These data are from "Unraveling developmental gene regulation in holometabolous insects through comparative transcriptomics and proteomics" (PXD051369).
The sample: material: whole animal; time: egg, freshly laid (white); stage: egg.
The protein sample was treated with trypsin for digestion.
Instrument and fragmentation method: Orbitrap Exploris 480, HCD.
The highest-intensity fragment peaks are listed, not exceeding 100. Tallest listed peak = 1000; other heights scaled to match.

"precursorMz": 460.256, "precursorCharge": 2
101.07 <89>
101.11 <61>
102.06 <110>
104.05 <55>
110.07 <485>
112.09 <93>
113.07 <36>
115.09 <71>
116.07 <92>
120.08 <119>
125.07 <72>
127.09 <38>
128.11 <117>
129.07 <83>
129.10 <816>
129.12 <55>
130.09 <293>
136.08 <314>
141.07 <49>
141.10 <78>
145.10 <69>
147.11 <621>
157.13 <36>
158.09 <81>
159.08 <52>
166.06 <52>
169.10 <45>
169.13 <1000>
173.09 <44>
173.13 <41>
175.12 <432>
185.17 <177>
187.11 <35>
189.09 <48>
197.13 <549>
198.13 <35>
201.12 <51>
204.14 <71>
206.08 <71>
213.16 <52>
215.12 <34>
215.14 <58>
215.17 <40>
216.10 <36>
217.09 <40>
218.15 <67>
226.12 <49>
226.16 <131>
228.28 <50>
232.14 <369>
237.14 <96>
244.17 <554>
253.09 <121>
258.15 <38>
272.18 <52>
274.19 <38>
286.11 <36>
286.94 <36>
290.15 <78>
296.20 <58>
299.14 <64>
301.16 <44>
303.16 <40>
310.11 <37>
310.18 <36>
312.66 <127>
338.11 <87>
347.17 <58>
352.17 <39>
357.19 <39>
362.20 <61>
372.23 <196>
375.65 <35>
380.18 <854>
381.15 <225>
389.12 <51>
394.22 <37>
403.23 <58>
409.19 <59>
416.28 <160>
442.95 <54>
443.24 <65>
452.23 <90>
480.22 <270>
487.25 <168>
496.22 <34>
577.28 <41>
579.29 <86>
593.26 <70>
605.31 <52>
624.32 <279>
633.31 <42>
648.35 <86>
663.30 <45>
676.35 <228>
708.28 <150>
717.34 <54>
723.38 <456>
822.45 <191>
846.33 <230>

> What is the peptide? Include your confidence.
{"PVVHDGAPK": "99%"}

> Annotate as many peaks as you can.
ion	m/z
y1	147.11
y2	244.17
y4	372.23
y5	487.25
y6	624.32
y6(2+)	312.66
y7	723.38
y7(2+)	362.20
y8	822.45
b2	197.13
b3	296.20
b6	605.31
b6(2+)	303.16
b7	676.35
y1-18	129.10
y1-17	130.09
y2-18	226.16
a2	169.13
a7	648.35
internal GAP	226.12
internal VHD	352.17
internal VHDG	409.19
imm K	101.11
imm H	110.07

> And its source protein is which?
Peroxisomal multifunctional enzyme type 2 (101745499, A0A8R2AN00), residues 658 to 666.

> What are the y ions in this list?
y1, y2, y4, y5, y6, y7 and y8.